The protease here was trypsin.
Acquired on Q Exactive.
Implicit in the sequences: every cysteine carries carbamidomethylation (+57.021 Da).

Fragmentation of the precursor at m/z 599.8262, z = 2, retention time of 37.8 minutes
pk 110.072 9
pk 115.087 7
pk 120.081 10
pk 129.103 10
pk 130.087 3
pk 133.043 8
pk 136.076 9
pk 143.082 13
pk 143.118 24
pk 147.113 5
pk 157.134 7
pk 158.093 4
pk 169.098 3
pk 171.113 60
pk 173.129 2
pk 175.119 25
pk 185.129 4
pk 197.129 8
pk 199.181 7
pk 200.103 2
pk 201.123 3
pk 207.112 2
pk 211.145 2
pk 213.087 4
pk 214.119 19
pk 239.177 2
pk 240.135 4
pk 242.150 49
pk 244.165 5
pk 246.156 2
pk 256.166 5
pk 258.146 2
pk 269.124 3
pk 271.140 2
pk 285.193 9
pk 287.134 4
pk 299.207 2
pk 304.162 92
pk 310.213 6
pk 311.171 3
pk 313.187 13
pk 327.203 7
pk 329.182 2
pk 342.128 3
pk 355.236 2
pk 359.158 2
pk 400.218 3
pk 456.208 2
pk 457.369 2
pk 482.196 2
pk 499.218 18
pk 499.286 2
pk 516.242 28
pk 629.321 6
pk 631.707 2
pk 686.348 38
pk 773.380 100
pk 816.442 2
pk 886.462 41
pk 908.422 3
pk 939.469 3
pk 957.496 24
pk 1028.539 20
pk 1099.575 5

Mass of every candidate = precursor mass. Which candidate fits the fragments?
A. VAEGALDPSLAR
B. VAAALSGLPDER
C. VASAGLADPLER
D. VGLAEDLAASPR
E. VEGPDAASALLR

The answer is VAAALSGLPDER, option B. Count of matched b and y ions: 5 for A, 13 for B, 9 for C, 2 for D and 3 for E.

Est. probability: 0.99
Peak annotations:
m/z 175.119: y1+
m/z 304.162: y2+
m/z 516.242: y4+
m/z 629.321: y5+
m/z 686.348: y6+
m/z 773.380: y7+
m/z 886.462: y8+
m/z 957.496: y9+
m/z 1028.539: y10+
m/z 1099.575: y11+
m/z 171.113: b2+
m/z 242.150: b3+
m/z 313.187: b4+
m/z 158.093: y1-NH3+
m/z 287.134: y2-NH3+
m/z 499.218: y4-NH3+
m/z 143.118: a2+
m/z 285.193: a4+
m/z 115.087: internal-AA-CO
m/z 143.082: internal-AA
m/z 157.134: internal-AL-CO
m/z 173.129: internal-LS-CO
m/z 185.129: internal-AL
m/z 201.123: internal-LS
m/z 211.145: internal-LP
m/z 213.087: internal-PD
m/z 214.119: internal-AAA
m/z 240.135: internal-LSG-H2O
m/z 256.166: internal-AAL
m/z 258.146: internal-LSG
m/z 327.203: internal-AAAL
m/z 329.182: internal-ALSG
m/z 342.128: internal-PDE